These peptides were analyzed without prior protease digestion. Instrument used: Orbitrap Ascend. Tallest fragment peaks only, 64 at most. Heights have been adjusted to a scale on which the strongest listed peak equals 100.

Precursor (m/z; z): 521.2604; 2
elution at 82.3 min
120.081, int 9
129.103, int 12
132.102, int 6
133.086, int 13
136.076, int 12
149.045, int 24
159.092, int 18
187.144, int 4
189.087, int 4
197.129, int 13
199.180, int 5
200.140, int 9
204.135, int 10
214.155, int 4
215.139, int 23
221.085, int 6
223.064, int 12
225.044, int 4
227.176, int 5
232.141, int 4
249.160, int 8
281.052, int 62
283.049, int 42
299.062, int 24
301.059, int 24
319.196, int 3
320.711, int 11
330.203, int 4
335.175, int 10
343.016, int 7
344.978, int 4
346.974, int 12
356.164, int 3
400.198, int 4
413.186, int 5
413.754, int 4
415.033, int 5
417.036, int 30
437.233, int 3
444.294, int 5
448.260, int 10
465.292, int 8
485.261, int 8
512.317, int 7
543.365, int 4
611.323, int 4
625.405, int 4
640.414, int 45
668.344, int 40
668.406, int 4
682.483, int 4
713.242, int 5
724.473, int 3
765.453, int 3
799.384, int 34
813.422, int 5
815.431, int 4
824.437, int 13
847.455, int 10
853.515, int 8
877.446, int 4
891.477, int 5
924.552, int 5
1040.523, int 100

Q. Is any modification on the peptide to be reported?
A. None to report.

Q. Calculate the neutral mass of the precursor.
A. Result 1040.506 Da; calc: (m/z − 1.00728) × 2.

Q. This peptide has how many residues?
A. 9 residues.

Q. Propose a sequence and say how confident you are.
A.
#1 ELMGYIMGK - secure

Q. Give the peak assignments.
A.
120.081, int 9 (unassigned)
129.103, int 12 (y1-H2O+)
132.102, int 6 (unassigned)
133.086, int 13 (unassigned)
136.076, int 12 (imm. Y)
149.045, int 24 (unassigned)
159.092, int 18 (unassigned)
187.144, int 4 (unassigned)
189.087, int 4 (unassigned)
197.129, int 13 (unassigned)
199.180, int 5 (unassigned)
200.140, int 9 (unassigned)
204.135, int 10 (y2+)
214.155, int 4 (unassigned)
215.139, int 23 (a2+)
221.085, int 6 (unassigned)
223.064, int 12 (unassigned)
225.044, int 4 (unassigned)
227.176, int 5 (unassigned)
232.141, int 4 (unassigned)
249.160, int 8 (unassigned)
281.052, int 62 (unassigned)
283.049, int 42 (unassigned)
299.062, int 24 (unassigned)
301.059, int 24 (unassigned)
319.196, int 3 (unassigned)
320.711, int 11 (unassigned)
330.203, int 4 (unassigned)
335.175, int 10 (y3+)
343.016, int 7 (unassigned)
344.978, int 4 (unassigned)
346.974, int 12 (unassigned)
356.164, int 3 (b3-H2O+)
400.198, int 4 (y7++)
413.186, int 5 (b4-H2O+)
413.754, int 4 (unassigned)
415.033, int 5 (unassigned)
417.036, int 30 (unassigned)
437.233, int 3 (unassigned)
444.294, int 5 (unassigned)
448.260, int 10 (y4+)
465.292, int 8 (unassigned)
485.261, int 8 (unassigned)
512.317, int 7 (unassigned)
543.365, int 4 (unassigned)
611.323, int 4 (y5+)
625.405, int 4 (unassigned)
640.414, int 45 (unassigned)
668.344, int 40 (y6+)
668.406, int 4 (unassigned)
682.483, int 4 (unassigned)
713.242, int 5 (unassigned)
724.473, int 3 (unassigned)
765.453, int 3 (unassigned)
799.384, int 34 (y7+)
813.422, int 5 (unassigned)
815.431, int 4 (unassigned)
824.437, int 13 (unassigned)
847.455, int 10 (unassigned)
853.515, int 8 (unassigned)
877.446, int 4 (unassigned)
891.477, int 5 (unassigned)
924.552, int 5 (unassigned)
1040.523, int 100 (unassigned)

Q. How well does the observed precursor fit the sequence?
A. Since the calculated m/z is 521.2590, the error works out to +2.7 ppm.

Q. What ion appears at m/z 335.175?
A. You are looking at y3+ at m/z 335.175, which corresponds to the last 3 residues (MGK), charge 1+.

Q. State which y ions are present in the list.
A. y2, y3, y4, y5, y6 and y7.

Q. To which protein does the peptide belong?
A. N-alpha-acetyltransferase 20 (NAA20, P61599), residues 52 to 60.